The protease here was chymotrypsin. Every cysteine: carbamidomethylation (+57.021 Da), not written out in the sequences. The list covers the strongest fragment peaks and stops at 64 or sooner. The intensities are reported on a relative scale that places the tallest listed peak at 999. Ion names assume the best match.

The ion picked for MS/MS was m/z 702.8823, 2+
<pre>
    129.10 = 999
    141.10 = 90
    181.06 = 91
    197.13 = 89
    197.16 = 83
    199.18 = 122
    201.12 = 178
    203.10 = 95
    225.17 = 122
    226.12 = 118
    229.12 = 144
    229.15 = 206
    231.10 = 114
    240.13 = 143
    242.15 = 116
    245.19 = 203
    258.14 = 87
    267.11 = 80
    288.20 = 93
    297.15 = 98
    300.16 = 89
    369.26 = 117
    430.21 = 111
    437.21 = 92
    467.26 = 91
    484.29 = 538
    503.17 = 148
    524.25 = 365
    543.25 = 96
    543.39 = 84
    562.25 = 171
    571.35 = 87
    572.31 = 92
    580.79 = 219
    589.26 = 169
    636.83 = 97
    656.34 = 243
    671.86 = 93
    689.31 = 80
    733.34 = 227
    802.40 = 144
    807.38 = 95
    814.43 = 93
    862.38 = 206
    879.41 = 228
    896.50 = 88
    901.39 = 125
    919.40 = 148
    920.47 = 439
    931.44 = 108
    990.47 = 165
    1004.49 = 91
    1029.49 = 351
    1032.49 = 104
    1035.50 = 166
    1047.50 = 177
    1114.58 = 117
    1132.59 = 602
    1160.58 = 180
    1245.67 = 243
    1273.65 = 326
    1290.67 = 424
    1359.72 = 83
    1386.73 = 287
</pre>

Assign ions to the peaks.
ion	m/z
y2	245.19
b10(2+)	524.25
y5	543.39
b11(2+)	580.79
b7	733.34
b8	862.38
b9	990.47
b10-H2O	1029.49
b10	1047.50
a11	1132.59
b11	1160.58
a12	1245.67
b12	1273.65

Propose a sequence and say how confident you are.
KTETTGDEKGIIL (fairly high, 95%)

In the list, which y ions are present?
y2 and y5.

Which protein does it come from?
Elongation factor G, mitochondrial (gfm-1, Q9XV52), residues 328 to 340.